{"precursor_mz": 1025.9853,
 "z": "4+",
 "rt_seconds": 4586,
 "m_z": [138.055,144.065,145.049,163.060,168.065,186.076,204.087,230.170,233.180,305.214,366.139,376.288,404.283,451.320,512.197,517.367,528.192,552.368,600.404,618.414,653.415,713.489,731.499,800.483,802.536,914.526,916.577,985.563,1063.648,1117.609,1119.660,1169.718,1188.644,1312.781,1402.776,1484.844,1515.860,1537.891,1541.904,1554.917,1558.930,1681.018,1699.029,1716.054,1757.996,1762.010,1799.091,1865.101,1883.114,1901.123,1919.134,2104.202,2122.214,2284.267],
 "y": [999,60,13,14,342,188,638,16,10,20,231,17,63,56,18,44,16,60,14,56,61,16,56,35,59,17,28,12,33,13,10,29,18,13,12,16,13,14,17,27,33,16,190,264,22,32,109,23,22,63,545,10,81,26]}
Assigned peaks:
HexNAc fragment oxonium 138.055
HexNAc fragment oxonium 144.065
HexNAc-2H2O oxonium 168.065
HexNAc-H2O oxonium 186.076
HexNAc oxonium 204.087
intact tag 305.214
HexHexNAc oxonium 366.139
a1 376.288
b1 404.283
y1 451.320
HexHexNAcFuc oxonium 512.197
b2 517.367
Hex2HexNAc oxonium 528.192
y2 552.368
b3-H2O 600.404
b3 618.414
y3 653.415
b4-H2O 713.489
b4 731.499
y4 800.483
b5 802.536
y5 914.526
b6 916.577
y6 985.563
b7 1063.648
y9 1312.781
Y0 1716.054
Y1 1919.134
Y2 2122.214
Y3 2284.267
Rank 1: [+304.2071]-VLTLANFTTK[+304.2071], glycosylated (about 2385 Da of glycan, composition uncertain), probable
Measured neutral mass: 4099.912 Da

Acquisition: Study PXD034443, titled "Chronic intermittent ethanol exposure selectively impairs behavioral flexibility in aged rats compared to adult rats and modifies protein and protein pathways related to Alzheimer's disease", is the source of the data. The biological source of the sample is Rattus norvegicus. Conditions of this sample: material: hippocampus; time: aged (70 weeks old at start); tmt mix: ethanol gavage and water gavage rats; fraction: 18. Proteins were digested with trypsin. Recorded on Q Exactive HF.